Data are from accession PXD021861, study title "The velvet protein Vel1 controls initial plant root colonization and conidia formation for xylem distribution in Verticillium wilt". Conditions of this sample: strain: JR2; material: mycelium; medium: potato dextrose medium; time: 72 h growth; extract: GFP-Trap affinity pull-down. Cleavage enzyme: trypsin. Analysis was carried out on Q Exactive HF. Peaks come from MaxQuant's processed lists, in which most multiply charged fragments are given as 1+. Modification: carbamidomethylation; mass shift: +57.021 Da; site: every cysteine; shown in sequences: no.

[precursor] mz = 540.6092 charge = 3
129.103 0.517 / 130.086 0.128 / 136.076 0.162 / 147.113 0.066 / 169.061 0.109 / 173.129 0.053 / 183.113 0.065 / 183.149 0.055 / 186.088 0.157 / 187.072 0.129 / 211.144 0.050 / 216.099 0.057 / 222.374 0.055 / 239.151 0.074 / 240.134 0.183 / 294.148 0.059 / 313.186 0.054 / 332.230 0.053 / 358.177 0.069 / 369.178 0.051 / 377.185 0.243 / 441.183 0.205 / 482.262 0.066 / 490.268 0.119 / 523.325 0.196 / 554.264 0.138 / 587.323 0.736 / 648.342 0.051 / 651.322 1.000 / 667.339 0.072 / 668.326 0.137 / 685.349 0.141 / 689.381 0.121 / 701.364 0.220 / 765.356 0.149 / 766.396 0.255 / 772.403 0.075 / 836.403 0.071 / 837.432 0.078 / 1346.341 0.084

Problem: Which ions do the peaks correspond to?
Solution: 147.11 (y1+); 294.15 (y2+); 441.18 (y3+); 554.26 (y4+); 651.32 (y5+); 765.36 (y6+); 836.40 (y7+); 685.35 (b6+); 129.10 (y1-H2O+); 130.09 (y1-NH3+); 377.19 (y3-CH4SO+); 490.27 (y4-CH4SO+); 587.32 (y5-CH4SO+); 701.36 (y6-CH4SO+); 772.40 (y7-CH4SO+); 239.15 (b2-H2O+); 240.13 (b2-NH3+); 369.18 (b3-NH3+); 482.26 (b4-NH3+); 667.34 (b6-H2O+); 668.33 (b6-NH3+); 766.40 (b7-H2O+); 837.43 (b8-H2O+); 169.06 (int EG-H2O); 183.15 (int PI-CO); 186.09 (int AN); 187.07 (int EG); 211.14 (int PI); 358.18 (int PIM[Oxidation])

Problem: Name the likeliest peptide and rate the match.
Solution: {"QKELEGVANPIM[Oxidation]M[Oxidation]K": "99%"}

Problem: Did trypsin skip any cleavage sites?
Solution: Missed cleavages: 1; C-terminal to K2.